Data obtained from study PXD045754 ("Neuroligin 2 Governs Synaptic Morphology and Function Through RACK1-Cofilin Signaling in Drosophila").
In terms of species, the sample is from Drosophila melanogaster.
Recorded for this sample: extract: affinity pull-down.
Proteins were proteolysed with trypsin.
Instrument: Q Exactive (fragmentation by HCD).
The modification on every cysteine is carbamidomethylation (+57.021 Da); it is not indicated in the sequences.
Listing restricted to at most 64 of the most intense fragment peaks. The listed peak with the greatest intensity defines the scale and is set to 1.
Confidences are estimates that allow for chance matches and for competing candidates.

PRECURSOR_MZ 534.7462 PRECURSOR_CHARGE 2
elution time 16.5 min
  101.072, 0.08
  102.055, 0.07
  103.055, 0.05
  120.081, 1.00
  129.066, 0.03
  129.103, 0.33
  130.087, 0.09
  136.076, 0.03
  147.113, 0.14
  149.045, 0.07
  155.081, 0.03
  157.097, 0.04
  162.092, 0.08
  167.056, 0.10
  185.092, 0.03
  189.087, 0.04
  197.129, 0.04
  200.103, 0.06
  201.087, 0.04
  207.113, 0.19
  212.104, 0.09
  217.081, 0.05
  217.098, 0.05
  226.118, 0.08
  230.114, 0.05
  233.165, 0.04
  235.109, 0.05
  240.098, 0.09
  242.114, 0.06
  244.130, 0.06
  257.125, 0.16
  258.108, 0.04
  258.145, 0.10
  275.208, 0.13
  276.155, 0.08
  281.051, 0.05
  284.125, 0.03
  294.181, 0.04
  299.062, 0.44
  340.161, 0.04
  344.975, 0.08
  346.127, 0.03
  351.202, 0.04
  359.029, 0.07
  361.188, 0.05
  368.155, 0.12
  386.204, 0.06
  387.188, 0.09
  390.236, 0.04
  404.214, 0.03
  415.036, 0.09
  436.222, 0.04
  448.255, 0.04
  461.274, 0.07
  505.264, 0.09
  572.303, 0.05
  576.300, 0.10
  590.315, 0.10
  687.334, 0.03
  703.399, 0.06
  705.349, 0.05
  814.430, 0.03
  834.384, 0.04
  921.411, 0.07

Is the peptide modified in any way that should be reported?
No, none.

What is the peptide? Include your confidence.
FSEEATQEK, probability 0.99

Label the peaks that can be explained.
101.072: imm(Q); 102.055: imm(E); 120.081: imm(F); 129.103: y1-H2O; 130.087: y1-NH3; 147.113: y1; 189.087: int. SE-CO; 201.087: int. EA; 207.113: a2; 212.104: int. TQ-H2O; 217.081: int. SE; 217.098: b2-H2O; 230.114: int. TQ; 235.109: b2; 240.098: int. QE-H2O; 244.130: y4-H2O 2+; 258.108: int. QE; 258.145: y2-H2O; 276.155: y2; 346.127: int. SEE; 386.204: y3-H2O; 387.188: y3-NH3; 404.214: y3; 505.264: y4; 576.300: y5; 687.334: y6-H2O; 834.384: y7; 921.411: y8